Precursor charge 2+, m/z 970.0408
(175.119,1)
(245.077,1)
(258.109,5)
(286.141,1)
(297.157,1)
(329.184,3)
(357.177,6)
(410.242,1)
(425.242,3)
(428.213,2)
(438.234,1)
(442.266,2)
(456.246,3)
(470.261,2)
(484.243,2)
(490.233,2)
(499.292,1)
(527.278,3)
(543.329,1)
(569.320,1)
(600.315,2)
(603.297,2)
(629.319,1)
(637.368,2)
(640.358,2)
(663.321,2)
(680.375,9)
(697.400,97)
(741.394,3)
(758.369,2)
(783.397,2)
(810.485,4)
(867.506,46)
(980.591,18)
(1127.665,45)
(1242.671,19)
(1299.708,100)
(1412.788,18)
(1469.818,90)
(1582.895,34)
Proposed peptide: ADAVLGLGDFLGIPGPLSAR (high, 99%)
Mods: none
Molecular formula: C88H143N23O26
Error: +4.9 ppm
Matched intensity: 76%
Cleavages seen: 12 of 19
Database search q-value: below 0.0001
From protein: Inner membrane complex protein IMC2A (BN1205_068950, B9Q8E3)
Location: 438-457
Measured neutral mass: 1938.067 Da
Fragment assignments:
- 1299.708: y13
- 1469.818: y15
- 867.506: y9
- 1127.665: y11
- 1582.895: y16
- 1242.671: b13
- 980.591: y10
- 1412.788: y14
- 680.375: y7-NH3
- 357.177: b4
- 258.109: b3
- 810.485: y8
- 527.278: b6
- 329.184: a4
- 442.266: a5
- 470.261: b5
- 543.329: y5
- 499.292: a6
- 286.141: DAV internal
- 175.119: y1

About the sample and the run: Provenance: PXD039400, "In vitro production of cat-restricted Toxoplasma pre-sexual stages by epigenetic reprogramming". The study covers Homo sapiens and Toxoplasma gondii RH. The sample: strain: RH AP2XII-1 mAID / AP2XI-2 mAID; material: infected human foreskin fibroblast cells; genotype: AP2XII-1 and AP2XI-2 conditional double knockdown (auxin-inducible degron); treatment: indole-3-acetic acid (AP2 depletion); time: 48 h; medium: DMEM with 10% fetal bovine serum. Digestion enzyme: trypsin. Data acquired on Q Exactive HF.